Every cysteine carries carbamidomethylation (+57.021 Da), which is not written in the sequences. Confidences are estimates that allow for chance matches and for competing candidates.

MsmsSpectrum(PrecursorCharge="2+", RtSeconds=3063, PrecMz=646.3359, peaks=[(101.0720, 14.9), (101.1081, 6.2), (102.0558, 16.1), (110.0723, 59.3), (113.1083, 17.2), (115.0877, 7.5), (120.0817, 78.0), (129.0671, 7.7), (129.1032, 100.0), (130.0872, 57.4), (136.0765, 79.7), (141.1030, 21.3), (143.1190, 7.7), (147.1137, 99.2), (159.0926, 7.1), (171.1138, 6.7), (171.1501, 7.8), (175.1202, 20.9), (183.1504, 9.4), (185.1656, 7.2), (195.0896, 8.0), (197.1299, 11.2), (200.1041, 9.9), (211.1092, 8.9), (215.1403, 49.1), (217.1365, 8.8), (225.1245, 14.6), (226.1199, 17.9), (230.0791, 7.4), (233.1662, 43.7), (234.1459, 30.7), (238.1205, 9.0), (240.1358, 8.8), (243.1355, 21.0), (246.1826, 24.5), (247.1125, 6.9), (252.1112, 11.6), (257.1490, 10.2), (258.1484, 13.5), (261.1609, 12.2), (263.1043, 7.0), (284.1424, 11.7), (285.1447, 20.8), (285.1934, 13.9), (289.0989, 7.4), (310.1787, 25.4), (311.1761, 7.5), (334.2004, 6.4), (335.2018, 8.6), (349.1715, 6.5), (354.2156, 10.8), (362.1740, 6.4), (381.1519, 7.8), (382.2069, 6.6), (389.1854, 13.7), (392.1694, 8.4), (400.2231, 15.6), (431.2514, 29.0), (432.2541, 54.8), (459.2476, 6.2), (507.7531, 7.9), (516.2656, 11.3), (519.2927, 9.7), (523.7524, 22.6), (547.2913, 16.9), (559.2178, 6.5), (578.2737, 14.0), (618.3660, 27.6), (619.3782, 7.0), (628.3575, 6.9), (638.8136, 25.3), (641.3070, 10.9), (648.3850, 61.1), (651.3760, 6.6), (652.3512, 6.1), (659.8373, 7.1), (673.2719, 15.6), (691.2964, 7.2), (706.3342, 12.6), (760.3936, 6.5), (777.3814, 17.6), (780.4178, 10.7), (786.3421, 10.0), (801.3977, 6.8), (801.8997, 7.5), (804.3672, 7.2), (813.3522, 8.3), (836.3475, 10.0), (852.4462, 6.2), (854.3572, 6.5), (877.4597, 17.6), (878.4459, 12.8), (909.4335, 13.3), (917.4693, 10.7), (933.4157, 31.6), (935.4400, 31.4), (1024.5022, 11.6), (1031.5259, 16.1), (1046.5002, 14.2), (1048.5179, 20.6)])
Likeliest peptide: FINHEYEIVK (confidence 90%)
PTMs: none
Calculated monoisotopic mass: 1290.6608 Da
Precursor mass error: -2.8 ppm
Share of listed intensity explained: 42%
Backbone bonds with an ion: 8 of 9
Source protein: Mediator of RNA polymerase II transcription subunit 1 (MED1, Q5AHH0)
Position in protein: 247-256
Species: Candida albicans
Residues whose order the peaks leave open: F1-I2
Fragment assignments: y(1) (147.1137), y(2) (246.1826), y(5) (651.3760), y(6) (780.4178), y(7) (917.4693), y(7)²⁺ (459.2476), y(8) (1031.5259), y(8)²⁺ (516.2656), b(2) (261.1609), b(5) (641.3070), b(6) (804.3672), b(7) (933.4157), b(8) (1046.5002), b(8)²⁺ (523.7524), y(1)-H2O (129.1032), y(1)-NH3 (130.0872), y(8)-NH3²⁺ (507.7531), a(2) (233.1662), internal NHE (381.1519), internal HEYE (559.2178), imm K (101.1081), imm E (102.0558), imm H (110.0723), imm F (120.0817), imm Y (136.0765)

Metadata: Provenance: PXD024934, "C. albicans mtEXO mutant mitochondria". Taxon: Candida albicans. Sample conditions: material: isolated mitochondria; extract: FASP trypsin digest. The protease used was trypsin. Fragment spectra were generated by HCD and measured on LTQ Orbitrap Elite.